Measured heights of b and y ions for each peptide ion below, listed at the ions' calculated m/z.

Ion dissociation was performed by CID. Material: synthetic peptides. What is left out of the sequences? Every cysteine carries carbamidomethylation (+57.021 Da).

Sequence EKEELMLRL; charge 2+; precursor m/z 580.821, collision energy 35
    903.497: 999 "y7"
    532.328: 881 "y4"
    515.273: 764 "b8++"
    645.412: 646 "y5"
    774.454: 588 "y6"
    401.287: 470 "y3"
    516.230: 411 "b4"
    288.203: 294 "y2"
    387.187: 118 "b3"
    258.145: 59 "b2"

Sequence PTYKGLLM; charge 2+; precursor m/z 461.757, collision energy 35
    387.231: 999 "b7++"
    724.406: 960 "y6"
    773.456: 960 "b7"
    433.248: 571 "y4"
    660.372: 415 "b6"
    150.058: 402 "y1"
    825.454: 389 "y7"
    263.142: 324 "y2"
    199.108: 285 "b2"
    490.266: 143 "b4"
    561.343: 104 "y5"
    362.171: 52 "b3"
    413.231: 52 "y7++"
    547.287: 52 "b5"
    245.637: 39 "b4++"
    330.689: 39 "b6++"
    376.226: 39 "y3"
    362.707: 26 "y6++"

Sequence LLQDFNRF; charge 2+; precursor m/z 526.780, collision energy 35
    413.696: 999 "y6++"
    826.384: 599 "y6"
    698.326: 380 "y5"
    470.261: 260 "b4"
    227.175: 210 "b2"
    444.240: 180 "b7++"
    436.230: 150 "y3"
    583.299: 130 "y4"
    355.234: 90 "b3"
    322.187: 60 "y2"
    617.329: 40 "b5"
    887.473: 40 "b7"
    166.086: 20 "y1"
    939.468: 20 "y7"
    731.372: 10 "b6"

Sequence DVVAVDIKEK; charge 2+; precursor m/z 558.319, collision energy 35
    451.271: 999 "y8++"
    901.535: 639 "y8"
    802.467: 619 "y7"
    215.103: 440 "b2"
    731.430: 390 "y6"
    632.361: 290 "y5"
    385.208: 250 "b4"
    517.334: 220 "y4"
    314.171: 210 "b3"
    484.277: 90 "b5"
    500.806: 90 "y9++"
    599.304: 70 "b6"
    969.525: 70 "b9"
    401.737: 50 "y7++"
    404.250: 50 "y3"
    366.219: 40 "y6++"
    712.388: 40 "b7"
    276.155: 30 "y2"
    485.266: 30 "b9++"
    840.483: 20 "b8"

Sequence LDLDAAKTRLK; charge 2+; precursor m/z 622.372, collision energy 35
    508.317: 999 "y9++"
    517.346: 230 "y4"
    787.515: 230 "y7"
    716.478: 200 "y6"
    645.441: 190 "y5"
    394.261: 130 "y7++"
    549.319: 130 "b10++"
    565.830: 130 "y10++"
    492.777: 120 "b9++"
    451.775: 90 "y8++"
    902.542: 90 "y8"
    457.229: 80 "b4"
    229.118: 70 "b2"
    416.298: 60 "y3"
    414.727: 50 "b8++"
    599.304: 50 "b6"
    528.266: 40 "b5"
    984.547: 40 "b9"
    1097.631: 30 "b10"
    260.197: 20 "y2"
    342.202: 20 "b3"
    727.398: 20 "b7"
    828.446: 20 "b8"
    1015.626: 20 "y9"

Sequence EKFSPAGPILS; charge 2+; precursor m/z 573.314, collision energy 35
    520.792: 999 "b10++"
    654.382: 973 "y7"
    486.292: 513 "y5"
    492.245: 434 "b4"
    888.483: 434 "y9"
    927.493: 381 "b9"
    429.271: 197 "y4"
    464.250: 171 "b9++"
    660.335: 145 "b6"
    219.134: 131 "y2"
    741.414: 131 "y8"
    508.792: 105 "y10++"
    717.357: 105 "b7"
    557.329: 92 "y6"
    258.145: 79 "b2"
    405.213: 79 "b3"
    1040.578: 53 "b10"
    330.671: 26 "b6++"
    332.218: 26 "y3"
    359.182: 26 "b7++"
    407.708: 26 "b8++"
    589.298: 26 "b5"
    814.409: 13 "b8"

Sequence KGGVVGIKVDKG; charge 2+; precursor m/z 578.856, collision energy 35
    541.340: 999 "b11++"
    953.578: 519 "b10"
    514.809: 290 "y11++"
    716.430: 270 "y7"
    498.303: 260 "b6"
    546.325: 250 "y5"
    815.499: 230 "y8"
    1028.610: 230 "y11"
    611.388: 160 "b7"
    838.551: 160 "b9"
    441.282: 150 "b5"
    477.293: 140 "b10++"
    204.134: 120 "y2"
    739.482: 120 "b8"
    457.787: 100 "y9++"
    319.161: 90 "y3"
    342.214: 90 "b4"
    486.298: 80 "y10++"
    418.230: 70 "y4"
    659.409: 70 "y6"
    971.588: 40 "y10"
    243.145: 30 "b3"
    419.779: 30 "b9++"
    330.208: 20 "y6++"
    370.245: 20 "b8++"
    914.567: 20 "y9"

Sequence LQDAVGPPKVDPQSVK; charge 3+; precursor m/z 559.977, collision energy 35
    718.891: 999 "y14++"
    576.325: 160 "y11++"
    547.814: 130 "y10++"
    782.920: 100 "y15++"
    661.377: 90 "y13++"
    625.859: 70 "y12++"
    242.150: 50 "b2"
    527.282: 40 "b5"
    357.177: 20 "b3"
    716.875: 20 "b14++"
    333.213: 10 "y3"
    428.214: 10 "b4"
    499.287: 10 "y9++"
    503.290: 10 "b10++"

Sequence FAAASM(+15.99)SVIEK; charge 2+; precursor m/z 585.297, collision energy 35
    951.482: 999 "y9"
    809.407: 939 "y7"
    880.444: 609 "y8"
    476.244: 410 "y9++"
    219.113: 400 "b2"
    290.150: 320 "b3"
    389.239: 300 "y3"
    575.340: 240 "y5"
    722.375: 230 "y6"
    361.187: 170 "b4"
    1023.482: 170 "b10"
    781.355: 160 "b8"
    488.308: 150 "y4"
    405.207: 140 "y7++"
    276.155: 130 "y2"
    894.439: 130 "b9"
    682.286: 70 "b7"
    1022.519: 70 "y10"
    361.691: 60 "y6++"
    440.726: 50 "y8++"
    448.219: 50 "b5"
    595.254: 50 "b6"
    288.174: 20 "y5++"

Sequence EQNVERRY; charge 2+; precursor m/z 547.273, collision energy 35
    482.752: 999 "y7++"
    456.736: 790 "b7++"
    494.283: 604 "y3"
    338.182: 116 "y2"
    600.262: 116 "b5"
    418.722: 70 "y6++"
    471.220: 70 "b4"
    756.363: 70 "b6"
    258.108: 46 "b2"
    372.151: 23 "b3"

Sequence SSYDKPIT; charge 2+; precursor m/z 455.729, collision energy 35
    736.388: 999 "y6"
    791.393: 969 "b7"
    368.697: 470 "y6++"
    573.324: 420 "y5"
    175.071: 340 "b2"
    396.200: 110 "b7++"
    412.213: 110 "y7++"
    338.135: 90 "b3"
    339.658: 80 "b6++"
    233.150: 60 "y2"
    581.257: 50 "b5"
    330.202: 40 "y3"
    678.309: 20 "b6"
    823.420: 20 "y7"
    287.166: 10 "y5++"

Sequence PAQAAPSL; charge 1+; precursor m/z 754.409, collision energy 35
    439.230: 999 "b5"
    297.156: 360 "b3"
    368.193: 190 "b4"
    623.315: 120 "b7"
    316.187: 60 "y3"
    536.283: 60 "b6"
    387.224: 40 "y4"
    586.320: 40 "y6"
    458.261: 20 "y5"
    657.357: 10 "y7"

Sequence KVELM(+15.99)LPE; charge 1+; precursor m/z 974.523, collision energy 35
    730.417: 999 "b6"
    827.470: 220 "b7"
    617.333: 90 "b5"
    470.297: 50 "b4"
    358.197: 20 "y3"
    618.317: 20 "y5"
    846.428: 10 "y7"